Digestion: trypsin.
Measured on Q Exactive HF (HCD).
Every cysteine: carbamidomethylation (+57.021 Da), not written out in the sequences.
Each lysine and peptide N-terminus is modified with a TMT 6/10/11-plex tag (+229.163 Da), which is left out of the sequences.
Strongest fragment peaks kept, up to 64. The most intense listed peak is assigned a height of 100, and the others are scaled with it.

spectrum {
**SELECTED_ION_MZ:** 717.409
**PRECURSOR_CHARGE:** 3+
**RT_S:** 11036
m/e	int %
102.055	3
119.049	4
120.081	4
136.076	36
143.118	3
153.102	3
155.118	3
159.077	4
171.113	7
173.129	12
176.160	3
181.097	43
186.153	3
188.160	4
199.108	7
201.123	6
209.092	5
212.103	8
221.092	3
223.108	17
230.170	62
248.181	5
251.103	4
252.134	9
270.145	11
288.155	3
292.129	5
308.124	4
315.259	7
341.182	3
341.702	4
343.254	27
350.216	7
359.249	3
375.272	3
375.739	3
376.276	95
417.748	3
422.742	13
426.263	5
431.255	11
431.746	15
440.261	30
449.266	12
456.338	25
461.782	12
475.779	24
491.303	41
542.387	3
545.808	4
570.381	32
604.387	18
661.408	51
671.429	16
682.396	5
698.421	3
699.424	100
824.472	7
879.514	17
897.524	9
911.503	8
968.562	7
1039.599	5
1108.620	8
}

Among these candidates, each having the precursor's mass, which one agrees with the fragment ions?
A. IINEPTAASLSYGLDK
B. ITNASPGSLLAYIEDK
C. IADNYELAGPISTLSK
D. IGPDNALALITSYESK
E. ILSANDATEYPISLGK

A. How many b and y ions match? 13 for A, 3 for B, 2 for C, 2 for D and 3 for E.

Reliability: almost certain
Interpreted peaks:
mz,ion
376.276,y1
491.303,y2
604.387,y3
661.408,y4
824.472,y5
911.503,y6
343.254,b1
456.338,b2
570.381,b3
699.424,b4
897.524,b6
968.562,b7
1039.599,b8
359.249,y1-NH3
682.396,b4-NH3
879.514,b6-H2O
1108.620,b9-H2O
315.259,a1
542.387,a3
671.429,a4
143.118,int(GL-CO)
159.077,int(AS)
171.113,int(GL)
173.129,int(SL-CO)
181.097,int(PT-H2O)
199.108,int(PT)
201.123,int(SL)
221.092,int(YG)
223.108,int(SY-CO)
251.103,int(SY)
252.134,int(PTA-H2O)
270.145,int(PTA)
288.155,int(SLS)
308.124,int(SYG)
341.182,int(PTAA)
102.055,Imm-E
136.076,Imm-Y
230.170,intact tag